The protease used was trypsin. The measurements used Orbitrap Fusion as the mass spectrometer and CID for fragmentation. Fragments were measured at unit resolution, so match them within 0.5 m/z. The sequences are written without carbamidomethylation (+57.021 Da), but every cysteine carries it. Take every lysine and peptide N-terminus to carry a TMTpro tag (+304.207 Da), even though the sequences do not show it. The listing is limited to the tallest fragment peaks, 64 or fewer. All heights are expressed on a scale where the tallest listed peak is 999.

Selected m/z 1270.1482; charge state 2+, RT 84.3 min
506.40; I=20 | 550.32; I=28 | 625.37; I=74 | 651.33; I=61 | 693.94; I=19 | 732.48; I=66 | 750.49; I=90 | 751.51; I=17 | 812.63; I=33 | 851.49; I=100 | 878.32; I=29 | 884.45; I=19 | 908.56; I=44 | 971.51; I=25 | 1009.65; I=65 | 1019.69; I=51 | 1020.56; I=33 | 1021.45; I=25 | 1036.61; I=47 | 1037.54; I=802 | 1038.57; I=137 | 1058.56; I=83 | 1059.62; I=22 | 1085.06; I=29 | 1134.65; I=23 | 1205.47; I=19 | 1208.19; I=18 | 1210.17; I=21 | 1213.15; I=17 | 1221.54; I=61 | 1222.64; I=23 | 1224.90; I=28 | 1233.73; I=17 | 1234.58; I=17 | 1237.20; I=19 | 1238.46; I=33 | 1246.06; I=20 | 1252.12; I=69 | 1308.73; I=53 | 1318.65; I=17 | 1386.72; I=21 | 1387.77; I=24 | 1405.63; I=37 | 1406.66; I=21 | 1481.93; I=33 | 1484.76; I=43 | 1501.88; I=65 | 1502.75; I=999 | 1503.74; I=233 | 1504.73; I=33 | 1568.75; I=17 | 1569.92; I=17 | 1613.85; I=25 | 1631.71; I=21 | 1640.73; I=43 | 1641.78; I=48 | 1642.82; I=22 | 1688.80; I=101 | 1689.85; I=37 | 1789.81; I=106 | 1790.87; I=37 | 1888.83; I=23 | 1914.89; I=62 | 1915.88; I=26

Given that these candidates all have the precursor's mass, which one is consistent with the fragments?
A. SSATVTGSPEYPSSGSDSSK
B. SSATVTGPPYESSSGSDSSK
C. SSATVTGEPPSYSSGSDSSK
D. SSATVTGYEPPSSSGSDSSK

C (SSATVTGEPPSYSSGSDSSK).

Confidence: secure, 99%
Fragment assignments: 550.32 b3, 625.37 y3, 651.33 b4, 732.48 b5-H2O, 750.49 b5, 751.51 b5 isotope, 851.49 b6, 884.45 y6, 908.56 b7, 971.51 y7, 1009.65 a8, 1037.54 b8, 1038.57 b8 isotope, 1058.56 y8, 1059.62 y8 isotope, 1134.65 b9, 1221.54 y9, 1222.64 y9 isotope, 1308.73 y10, 1318.65 b11, 1387.77 y11-H2O, 1405.63 y11, 1406.66 y11 isotope, 1484.76 y12-H2O, 1502.75 y12, 1503.74 y12 isotope, 1568.75 b13, 1569.92 b13 isotope, 1613.85 y13-H2O, 1631.71 y13, 1688.80 y14, 1689.85 y14 isotope, 1789.81 y15, 1790.87 y15 isotope, 1888.83 y16, 1914.89 b17, 1915.88 b17 isotope